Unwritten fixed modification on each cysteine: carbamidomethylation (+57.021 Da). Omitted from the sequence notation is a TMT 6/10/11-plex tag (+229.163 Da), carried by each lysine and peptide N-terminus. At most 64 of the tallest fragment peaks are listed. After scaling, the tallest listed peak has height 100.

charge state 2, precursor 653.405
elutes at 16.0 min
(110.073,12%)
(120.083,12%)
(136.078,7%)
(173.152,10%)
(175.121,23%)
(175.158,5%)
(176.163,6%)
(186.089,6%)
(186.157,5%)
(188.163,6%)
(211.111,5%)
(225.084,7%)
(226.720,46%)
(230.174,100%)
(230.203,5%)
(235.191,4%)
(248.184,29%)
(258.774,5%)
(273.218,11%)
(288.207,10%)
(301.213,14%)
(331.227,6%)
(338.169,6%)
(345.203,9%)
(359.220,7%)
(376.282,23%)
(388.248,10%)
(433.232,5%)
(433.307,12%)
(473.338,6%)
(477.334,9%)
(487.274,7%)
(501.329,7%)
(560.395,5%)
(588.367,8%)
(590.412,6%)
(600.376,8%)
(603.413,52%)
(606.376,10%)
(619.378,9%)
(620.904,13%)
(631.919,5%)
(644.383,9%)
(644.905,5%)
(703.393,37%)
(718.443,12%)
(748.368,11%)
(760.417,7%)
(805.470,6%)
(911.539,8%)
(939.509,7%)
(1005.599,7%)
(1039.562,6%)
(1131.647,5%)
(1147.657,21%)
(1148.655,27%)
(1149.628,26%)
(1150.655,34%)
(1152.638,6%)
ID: ASLSN[Deamidated]GIGK
Probability: 99%
Calculated monoisotopic mass: 1304.7706 Da | Intensity explained: 40% | Observed mass: 1304.795 Da | Order not shown by the fragments: none
Matched peaks:
(110.073,12%) unknown
(120.083,12%) unknown
(136.078,7%) unknown
(173.152,10%) unknown
(175.121,23%) unknown
(175.158,5%) unknown
(176.163,6%) unknown
(186.089,6%) unknown
(186.157,5%) unknown
(188.163,6%) unknown
(211.111,5%) unknown
(225.084,7%) unknown
(226.720,46%) unknown
(230.174,100%) whole tag
(230.203,5%) unknown
(235.191,4%) unknown
(248.184,29%) unknown
(258.774,5%) unknown
(273.218,11%) a_1
(288.207,10%) unknown
(301.213,14%) b_1
(331.227,6%) unknown
(338.169,6%) unknown
(345.203,9%) unknown
(359.220,7%) unknown
(376.282,23%) y_1
(388.248,10%) b_2
(433.232,5%) unknown
(433.307,12%) y_2
(473.338,6%) a_3
(477.334,9%) unknown
(487.274,7%) unknown
(501.329,7%) b_3
(560.395,5%) unknown
(588.367,8%) b_4
(590.412,6%) unknown
(600.376,8%) unknown
(603.413,52%) y_4
(606.376,10%) unknown
(619.378,9%) unknown
(620.904,13%) unknown
(631.919,5%) unknown
(644.383,9%) unknown
(644.905,5%) unknown
(703.393,37%) b_5
(718.443,12%) y_5
(748.368,11%) unknown
(760.417,7%) b_6
(805.470,6%) y_6
(911.539,8%) unknown
(939.509,7%) unknown
(1005.599,7%) y_8
(1039.562,6%) unknown
(1131.647,5%) unknown
(1147.657,21%) unknown
(1148.655,27%) unknown
(1149.628,26%) unknown
(1150.655,34%) unknown
(1152.638,6%) unknown

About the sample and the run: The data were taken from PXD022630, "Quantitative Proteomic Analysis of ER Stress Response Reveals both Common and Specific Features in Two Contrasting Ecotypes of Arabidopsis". Sample from Arabidopsis thaliana. The study compares the proteome response to endoplasmic reticulum stress, induced by tunicamycin, in seedlings of two Arabidopsis ecotypes (Col and Ler) differing in stress sensitivity, with a bzip28 bzip60 double mutant in the Col background as a further control. Untreated and treated seedlings were analysed in three biological replicates using TMT isobaric labelling, so each run holds a mix of conditions. The digesting enzyme was trypsin. Data were collected with HCD fragmentation on Q Exactive.